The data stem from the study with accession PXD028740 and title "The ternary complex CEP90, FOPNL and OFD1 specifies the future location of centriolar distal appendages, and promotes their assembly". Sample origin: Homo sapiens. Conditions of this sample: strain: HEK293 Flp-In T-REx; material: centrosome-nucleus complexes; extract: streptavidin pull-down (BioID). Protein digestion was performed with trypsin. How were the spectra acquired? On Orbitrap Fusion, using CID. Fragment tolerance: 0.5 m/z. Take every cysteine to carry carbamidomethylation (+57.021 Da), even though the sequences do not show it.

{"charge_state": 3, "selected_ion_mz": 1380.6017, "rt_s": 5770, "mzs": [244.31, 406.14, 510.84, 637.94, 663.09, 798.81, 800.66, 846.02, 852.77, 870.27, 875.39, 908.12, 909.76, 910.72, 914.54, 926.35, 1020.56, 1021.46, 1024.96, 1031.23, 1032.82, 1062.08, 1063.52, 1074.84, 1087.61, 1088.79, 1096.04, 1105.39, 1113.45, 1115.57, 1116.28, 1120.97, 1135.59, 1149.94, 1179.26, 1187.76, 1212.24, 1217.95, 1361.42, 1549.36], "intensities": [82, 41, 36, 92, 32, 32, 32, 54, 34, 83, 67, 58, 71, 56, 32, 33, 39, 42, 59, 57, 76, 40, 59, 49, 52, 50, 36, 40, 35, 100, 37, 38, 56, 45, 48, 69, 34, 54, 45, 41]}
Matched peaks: {"244.31": "y2", "1187.76": "y11", "909.76": "y17++", "1024.96": "y19++", "406.14": "b3", "1087.61": "b9"}
Hits: {"EFEVKDPELEAQGDDMVCDDPEAGEM[Oxidation]TSENLVQTAPK": "about even, 40%", "EFEVKDPELEAQGDDM[Oxidation]VCDDPEAGEMTSENLVQTAPK": "less likely, 15%"}
The site of the modification is ambiguous.